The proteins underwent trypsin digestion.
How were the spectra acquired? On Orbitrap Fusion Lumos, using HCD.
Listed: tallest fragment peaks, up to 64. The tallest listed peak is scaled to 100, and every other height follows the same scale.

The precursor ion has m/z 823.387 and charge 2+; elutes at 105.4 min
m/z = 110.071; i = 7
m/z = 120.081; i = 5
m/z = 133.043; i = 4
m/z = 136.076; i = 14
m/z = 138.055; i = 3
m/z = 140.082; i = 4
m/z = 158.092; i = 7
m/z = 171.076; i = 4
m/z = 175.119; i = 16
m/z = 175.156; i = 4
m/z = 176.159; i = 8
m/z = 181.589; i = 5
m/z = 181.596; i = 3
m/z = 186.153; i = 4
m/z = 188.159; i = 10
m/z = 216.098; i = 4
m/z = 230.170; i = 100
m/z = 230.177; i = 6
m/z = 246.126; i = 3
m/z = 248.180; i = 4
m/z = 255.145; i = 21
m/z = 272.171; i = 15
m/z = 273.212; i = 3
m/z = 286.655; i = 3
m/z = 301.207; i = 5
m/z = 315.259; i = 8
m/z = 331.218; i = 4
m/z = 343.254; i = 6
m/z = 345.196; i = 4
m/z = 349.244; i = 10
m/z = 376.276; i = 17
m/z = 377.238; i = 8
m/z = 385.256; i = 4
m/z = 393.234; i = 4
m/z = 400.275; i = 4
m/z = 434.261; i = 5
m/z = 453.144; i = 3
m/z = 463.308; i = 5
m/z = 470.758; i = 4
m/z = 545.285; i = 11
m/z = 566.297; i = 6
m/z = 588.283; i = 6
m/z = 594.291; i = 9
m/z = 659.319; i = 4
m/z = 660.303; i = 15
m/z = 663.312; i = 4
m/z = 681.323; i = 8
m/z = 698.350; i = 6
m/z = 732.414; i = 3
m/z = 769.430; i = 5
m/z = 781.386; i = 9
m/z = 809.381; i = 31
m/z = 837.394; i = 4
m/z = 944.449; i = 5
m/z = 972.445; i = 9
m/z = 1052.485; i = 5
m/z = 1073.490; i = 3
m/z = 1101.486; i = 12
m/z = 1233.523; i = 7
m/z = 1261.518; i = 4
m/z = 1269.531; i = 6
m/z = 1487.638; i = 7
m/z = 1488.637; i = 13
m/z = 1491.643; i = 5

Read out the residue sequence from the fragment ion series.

The precursor has m/z 823.387 and charge 2+, which gives a neutral mass of 1644.759 Da.

Starting from water plus a proton (19.018), the y series reads from the C-terminus:
y1 175.119: +156.101 = R
y2 272.171: +97.052 = P
y3 385.256: +113.085 = L/I
y4 545.285: +160.029 = C(+57.02)
y6 837.394: +292.109 = a mass that would fit E + Y
y8 1052.485: +215.091 = a mass that would fit N + T, or Q + S
y10 1269.531: +217.046 = a mass that would fit C(+57.02) + G
From: last y ion; to: whole peptide (MH+); difference: 376.24 = F with the terminal +229.16

Start at 1.007 (a proton) and follow the b series from the N-terminus:
b1 377.238: +376.231 = F with the terminal +229.16
b2 434.261: +57.023 = G
b3 594.291: +160.030 = C(+57.02)
b4 681.323: +87.032 = S
b5 809.381: +128.058 = Q
b6 972.445: +163.064 = Y
b7 1101.486: +129.041 = E
b8 1261.518: +160.032 = C(+57.02)
(MH+ - H2O) less the final b ion: 366.24 = a gap, not read here

Result: [TMT6plex]-FGC[Carbamidomethyl]SQYEC[Carbamidomethyl]LPR, 1644.759 Da (calculated). The ladders do not distinguish L from I.

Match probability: 0.99
Explained peaks: Imm-F at 120.081, Imm-C(cam) at 133.043, Imm-Y at 136.076, y1-NH3 at 158.092, y1 at 175.119, tag ion at 230.170, y2-NH3 at 255.145, y2 at 272.171, a1 at 349.244, b1 at 377.238, y3 at 385.256, b2 at 434.261, internal YEC[Carbamidomethyl] at 453.144, y4 at 545.285, a3 at 566.297, b3 at 594.291, b4-H2O at 663.312, b4 at 681.323, a5 at 781.386, b5 at 809.381, y6 at 837.394, a6 at 944.449, b6 at 972.445, y8 at 1052.485, a7 at 1073.490, b7 at 1101.486, a8 at 1233.523, b8 at 1261.518, y10 at 1269.531